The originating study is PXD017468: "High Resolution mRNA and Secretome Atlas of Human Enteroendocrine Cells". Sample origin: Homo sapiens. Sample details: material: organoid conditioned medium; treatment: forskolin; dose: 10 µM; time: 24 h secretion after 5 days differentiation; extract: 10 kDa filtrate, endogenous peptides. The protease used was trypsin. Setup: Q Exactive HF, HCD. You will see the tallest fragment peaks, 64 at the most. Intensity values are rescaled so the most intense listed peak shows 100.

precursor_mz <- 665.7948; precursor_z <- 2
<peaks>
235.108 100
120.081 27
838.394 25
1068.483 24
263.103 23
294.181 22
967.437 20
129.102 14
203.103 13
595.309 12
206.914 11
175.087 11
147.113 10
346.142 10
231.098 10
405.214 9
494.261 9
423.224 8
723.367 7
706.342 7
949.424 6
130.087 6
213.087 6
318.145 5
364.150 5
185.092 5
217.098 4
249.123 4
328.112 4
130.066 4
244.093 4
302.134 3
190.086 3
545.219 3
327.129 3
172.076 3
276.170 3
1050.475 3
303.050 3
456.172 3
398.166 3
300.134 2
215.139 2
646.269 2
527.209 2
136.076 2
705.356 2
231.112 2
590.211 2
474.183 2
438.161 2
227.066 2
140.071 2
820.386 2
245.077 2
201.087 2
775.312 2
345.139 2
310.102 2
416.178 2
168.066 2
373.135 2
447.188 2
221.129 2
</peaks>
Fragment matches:
m/z 147.113: y1+
m/z 294.181: y2+
m/z 423.224: y3+
m/z 494.261: y4+
m/z 595.309: y5+
m/z 723.367: y6+
m/z 838.394: y7+
m/z 967.437: y8+
m/z 1068.483: y9+
m/z 263.103: b2+
m/z 364.150: b3+
m/z 129.102: y1-H2O+
m/z 130.087: y1-NH3+
m/z 276.170: y2-H2O+
m/z 405.214: y3-H2O+
m/z 705.356: y6-H2O+
m/z 706.342: y6-NH3+
m/z 820.386: y7-H2O+
m/z 949.424: y8-H2O+
m/z 1050.475: y9-H2O+
m/z 346.142: b3-H2O+
m/z 590.211: b5-H2O+
m/z 235.108: a2+
m/z 201.087: AE internal
m/z 203.103: TE-CO internal
m/z 213.087: TE-H2O internal
m/z 221.129: FT-CO internal
m/z 227.066: ED-H2O internal
m/z 231.098: TE internal
m/z 231.112: FT-H2O internal
m/z 244.093: DQ internal
m/z 245.077: ED internal
m/z 249.123: FT internal
m/z 302.134: TAE internal
m/z 327.129: DQT-H2O internal
m/z 345.139: DQT internal
m/z 373.135: EDQ internal
m/z 416.178: DQTA internal
m/z 474.183: TEDQ internal
m/z 120.081: F immonium
Possible peptides:
  DFTEDQTAEFK - 99%
Modifications: none
Calculated monoisotopic mass: 1329.5725 Da
Precursor error: +1.9 ppm
Matched intensity: 83%
Backbone bonds with an ion: 9 of 10
Source protein: Myosin light polypeptide 6 (MYL6, P60660)
Location: 3-13
Species: Homo sapiens
Measured neutral mass: 1329.575 Da